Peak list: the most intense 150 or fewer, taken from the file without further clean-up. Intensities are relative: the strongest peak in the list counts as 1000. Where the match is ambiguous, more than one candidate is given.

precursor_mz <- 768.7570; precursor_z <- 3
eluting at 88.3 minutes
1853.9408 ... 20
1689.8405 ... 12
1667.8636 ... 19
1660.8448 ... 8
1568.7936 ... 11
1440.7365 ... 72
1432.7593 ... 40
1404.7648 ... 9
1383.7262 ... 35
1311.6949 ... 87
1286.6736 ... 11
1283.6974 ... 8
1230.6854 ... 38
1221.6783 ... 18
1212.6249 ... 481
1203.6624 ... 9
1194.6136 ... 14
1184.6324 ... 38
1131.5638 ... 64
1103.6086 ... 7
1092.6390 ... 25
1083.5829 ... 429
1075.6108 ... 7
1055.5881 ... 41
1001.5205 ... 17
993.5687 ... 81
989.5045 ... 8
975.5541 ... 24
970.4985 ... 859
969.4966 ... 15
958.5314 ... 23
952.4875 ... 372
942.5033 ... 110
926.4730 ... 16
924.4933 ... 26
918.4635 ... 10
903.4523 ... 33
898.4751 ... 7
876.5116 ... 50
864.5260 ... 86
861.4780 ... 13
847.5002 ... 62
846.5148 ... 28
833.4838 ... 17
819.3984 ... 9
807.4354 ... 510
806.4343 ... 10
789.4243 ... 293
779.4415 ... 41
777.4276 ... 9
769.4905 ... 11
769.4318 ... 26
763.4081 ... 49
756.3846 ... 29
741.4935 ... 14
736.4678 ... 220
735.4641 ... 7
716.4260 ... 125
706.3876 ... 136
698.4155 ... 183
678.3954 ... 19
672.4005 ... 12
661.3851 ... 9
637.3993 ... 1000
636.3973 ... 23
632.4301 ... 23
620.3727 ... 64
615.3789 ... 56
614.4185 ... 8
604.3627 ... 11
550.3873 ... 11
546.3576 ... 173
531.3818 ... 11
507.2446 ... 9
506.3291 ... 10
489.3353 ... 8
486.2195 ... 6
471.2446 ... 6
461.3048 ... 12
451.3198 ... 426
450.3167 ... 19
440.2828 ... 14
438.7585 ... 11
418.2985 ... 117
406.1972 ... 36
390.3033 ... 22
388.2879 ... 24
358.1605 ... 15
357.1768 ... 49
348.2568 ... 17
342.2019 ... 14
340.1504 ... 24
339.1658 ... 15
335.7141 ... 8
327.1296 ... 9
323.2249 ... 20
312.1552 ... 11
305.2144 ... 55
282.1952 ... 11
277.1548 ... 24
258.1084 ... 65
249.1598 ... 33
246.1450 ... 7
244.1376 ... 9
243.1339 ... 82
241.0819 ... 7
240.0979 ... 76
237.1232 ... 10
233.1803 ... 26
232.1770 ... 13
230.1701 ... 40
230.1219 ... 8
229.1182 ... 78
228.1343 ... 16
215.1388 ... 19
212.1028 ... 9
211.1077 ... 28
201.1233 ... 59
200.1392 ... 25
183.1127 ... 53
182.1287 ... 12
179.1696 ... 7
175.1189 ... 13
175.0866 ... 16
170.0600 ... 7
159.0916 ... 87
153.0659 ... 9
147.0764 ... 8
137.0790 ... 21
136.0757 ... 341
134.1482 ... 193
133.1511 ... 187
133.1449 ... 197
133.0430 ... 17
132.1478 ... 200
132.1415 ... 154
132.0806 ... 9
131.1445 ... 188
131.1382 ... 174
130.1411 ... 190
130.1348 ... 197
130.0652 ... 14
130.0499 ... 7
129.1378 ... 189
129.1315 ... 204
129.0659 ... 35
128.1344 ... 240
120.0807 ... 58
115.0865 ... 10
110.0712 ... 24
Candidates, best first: {"(+304.21)-LQC(+57.02)TYIEVEQVWK(+304.21)": "very strong, 99%"}
Modified residues: a TMTpro tag on the N-terminus, carbamidomethylation on C3 and a TMTpro tag on K13 | Elemental formula: C93[13C]14H168N20[15N]4O29S | Monoisotopic mass: 2303.2481 Da | Mass error: +0.5 ppm | Intensity explained: 85% | Backbone bonds with an ion: 12 of 12 | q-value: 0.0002 | Residues the ladder does not order: none
Explained peaks:
| m/z | ion |
|---|---|
| 637.3993 | y2 |
| 970.4985 | b5 |
| 807.4354 | b4 |
| 1212.6249 | b7 |
| 1083.5829 | b6 |
| 451.3198 | y1 |
| 952.4875 | b5-H2O |
| 136.0757 | immonium Y |
| 789.4243 | b4-H2O |
| 128.1344 | tag reporter |
| 736.4678 | y3 |
| 129.1315 | tag reporter |
| 132.1478 | tag reporter |
| 133.1449 | tag reporter |
| 130.1348 | tag reporter |
| 134.1482 | tag reporter |
| 130.1411 | tag reporter |
| 129.1378 | tag reporter |
| 131.1445 | tag reporter |
| 133.1511 | tag reporter |
| 131.1382 | tag reporter |
| 546.3576 | b2 |
| 132.1415 | tag reporter |
| 706.3876 | b3 |
| 418.2985 | b1 |
| 942.5033 | a5 |
| 1311.6949 | b8 |
| 159.0916 | immonium W |
| 864.5260 | y4 |
| 243.1339 | internal-IE |
| 993.5687 | y5 |
| 229.1182 | internal-EV |
| 240.0979 | internal-EQ-H2O |
| 1440.7365 | b9 |
| 258.1084 | internal-EQ |
| 620.3727 | y2-NH3 |
| 847.5002 | y4-NH3 |
| 201.1233 | internal-EV-CO |
| 305.2144 | tag ion |
| 357.1768 | internal-VEQ |
| 1055.5881 | a6 |
| 779.4415 | a4 |
| 1184.6324 | a7 |
| 406.1972 | internal-YIE |
| 249.1598 | internal-YI-CO |
| 211.1077 | internal-EV-H2O |
| 846.5148 | y4-H2O |
| 1092.6390 | y6 |
| 200.1392 | internal-QV-CO |
| 277.1548 | internal-YI |
| 975.5541 | y5-H2O |
| 340.1504 | internal-EVE-H2O |
| 390.3033 | a1 |
| 137.0790 | immonium Y M+1 |
| 1853.9408 | b12 |
| 1667.8636 | b11 |
| 215.1388 | internal-IE-CO |
| 678.3954 | a3 |
| 1221.6783 | y7 |
| 133.0430 | immonium C(cam) |
| 228.1343 | internal-QV |
| 339.1658 | internal-VEQ-H2O |
| 358.1605 | internal-EVE |
| 1194.6136 | b7-H2O |
| 342.2019 | internal-IEV |
| 1568.7936 | b10 |
| 1203.6624 | y7-H2O |
| 507.2446 | internal-TYIE |
| 244.1376 | internal-IE M+1 |
| 1283.6974 | a8 |
| 230.1219 | internal-EV M+1 |
| 1075.6108 | y6-NH3 |
| 471.2446 | internal-IEVE |
| 486.2195 | internal-EVEQ |

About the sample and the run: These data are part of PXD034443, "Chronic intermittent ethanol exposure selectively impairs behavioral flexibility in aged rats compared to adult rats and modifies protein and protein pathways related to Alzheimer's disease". Sample source (organism): Rattus norvegicus. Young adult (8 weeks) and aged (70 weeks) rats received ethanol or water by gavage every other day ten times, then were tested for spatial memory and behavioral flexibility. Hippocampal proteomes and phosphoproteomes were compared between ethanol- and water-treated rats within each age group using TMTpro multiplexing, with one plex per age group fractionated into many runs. Sample conditions: material: hippocampus; time: aged (70 weeks old at start); tmt mix: ethanol gavage and water gavage rats; fraction: 6. Cleavage enzyme: trypsin. Source instrument: Q Exactive HF.